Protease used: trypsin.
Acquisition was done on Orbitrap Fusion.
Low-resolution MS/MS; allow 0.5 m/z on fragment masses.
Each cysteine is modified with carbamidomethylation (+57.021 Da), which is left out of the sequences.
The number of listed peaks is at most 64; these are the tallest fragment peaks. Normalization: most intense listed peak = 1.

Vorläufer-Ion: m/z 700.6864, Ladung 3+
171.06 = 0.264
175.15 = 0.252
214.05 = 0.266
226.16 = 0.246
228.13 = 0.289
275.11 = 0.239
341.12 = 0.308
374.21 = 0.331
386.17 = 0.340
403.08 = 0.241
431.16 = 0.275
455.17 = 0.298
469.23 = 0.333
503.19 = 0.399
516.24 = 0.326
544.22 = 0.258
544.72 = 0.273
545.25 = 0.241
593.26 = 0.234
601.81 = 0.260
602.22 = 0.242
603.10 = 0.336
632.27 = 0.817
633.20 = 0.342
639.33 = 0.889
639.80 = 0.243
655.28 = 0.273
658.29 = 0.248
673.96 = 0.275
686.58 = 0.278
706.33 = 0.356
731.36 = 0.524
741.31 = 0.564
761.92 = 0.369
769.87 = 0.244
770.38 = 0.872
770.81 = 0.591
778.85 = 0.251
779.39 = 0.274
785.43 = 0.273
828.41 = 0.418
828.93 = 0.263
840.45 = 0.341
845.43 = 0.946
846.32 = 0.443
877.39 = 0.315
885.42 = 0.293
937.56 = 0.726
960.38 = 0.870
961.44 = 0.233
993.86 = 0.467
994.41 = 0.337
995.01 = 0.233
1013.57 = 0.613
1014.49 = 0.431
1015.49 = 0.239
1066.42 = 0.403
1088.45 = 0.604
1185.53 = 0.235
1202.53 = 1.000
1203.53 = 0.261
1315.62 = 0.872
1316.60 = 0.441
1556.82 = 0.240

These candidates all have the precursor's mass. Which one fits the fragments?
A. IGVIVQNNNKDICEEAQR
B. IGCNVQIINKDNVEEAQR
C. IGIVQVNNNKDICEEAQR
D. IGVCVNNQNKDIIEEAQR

Candidate B, IGCNVQIINKDNVEEAQR. The number of matched b and y ions is 7 for A, 21 for B, 7 for C and 7 for D.

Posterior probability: 99%
Matched peaks: b2 171.06, y1 175.15, y3 374.21, y4 503.19, b5 544.22, y9^2 544.72, y10-NH3^2 or y10-H2O^2 593.26, y10^2 601.81, y5 632.27, y5 iso1 633.20, b6-NH3 655.28, y11^2 658.29, y6 731.36, y13-H2O^2 769.87, y13^2 779.39, b7 785.43, y14^2 828.41, y7 845.43, y7 iso1 846.32, y15^2 885.42, y8 960.38, y8 iso1 961.44, y17^2 993.86, y9 1088.45, y10-NH3 1185.53, y10 1202.53, y10 iso1 1203.53, y11 1315.62, y11 iso1 1316.60, y13 1556.82